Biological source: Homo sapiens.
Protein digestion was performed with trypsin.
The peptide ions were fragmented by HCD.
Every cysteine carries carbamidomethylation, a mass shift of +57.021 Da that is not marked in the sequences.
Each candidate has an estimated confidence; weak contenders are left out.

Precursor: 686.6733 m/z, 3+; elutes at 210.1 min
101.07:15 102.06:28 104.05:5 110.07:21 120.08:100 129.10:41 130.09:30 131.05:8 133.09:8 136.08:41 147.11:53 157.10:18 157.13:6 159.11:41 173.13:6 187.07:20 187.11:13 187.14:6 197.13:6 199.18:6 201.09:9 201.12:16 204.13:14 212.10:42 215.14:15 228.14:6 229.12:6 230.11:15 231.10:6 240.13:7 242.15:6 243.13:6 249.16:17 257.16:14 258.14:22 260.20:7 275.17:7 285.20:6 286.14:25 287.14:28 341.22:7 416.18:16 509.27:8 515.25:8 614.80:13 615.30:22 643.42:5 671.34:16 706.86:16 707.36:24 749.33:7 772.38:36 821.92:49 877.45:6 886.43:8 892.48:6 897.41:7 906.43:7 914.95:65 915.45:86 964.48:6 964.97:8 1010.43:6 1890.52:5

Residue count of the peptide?
The peptide has 18 residues.

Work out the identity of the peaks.
147.11 y1 +K
275.17 y2 +Q
509.27 y4 +SF
614.80 y10++
671.34 y11++ +I
706.86 y12++ +A
772.38 y13++ +M
821.92 y14++ +V
886.43 y15++ +E
914.95 y16++ +G
964.48 y17++ +V
131.05 b1 +[Carbamyl]-S
230.11 b2 +V
287.14 b3 +G
416.18 b4 +E
515.25 b5 +V
129.10 y1-H2O
130.09 y1-NH3
257.16 y2-H2O
258.14 y2-NH3
897.41 y7-NH3
906.43 y16-NH3++
212.10 b2-H2O
157.10 int. VG
187.07 int. GE
201.12 int. EV-CO
229.12 int. EV
242.15 int. AIG
286.14 int. VGE
101.07 Q immonium
102.06 E immonium
104.05 M immonium
120.08 F immonium
707.36 y12++ 13C
915.45 y16++ 13C

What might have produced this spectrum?
[Carbamyl]-SVGEVMAIGRTFEESFQK [99%]

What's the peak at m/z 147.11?
At m/z 147.11 the ion is y1, which denotes the last residue (K), charge 1+.

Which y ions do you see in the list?
y1, y2, y4, y10, y11, y12, y13, y14, y15, y16 and y17.

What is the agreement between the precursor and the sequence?
Error in ppm: +4.5 (calculated m/z 686.6702).

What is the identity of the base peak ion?
What appears at m/z 120.08 is F immonium, namely the immonium ion of phenylalanine.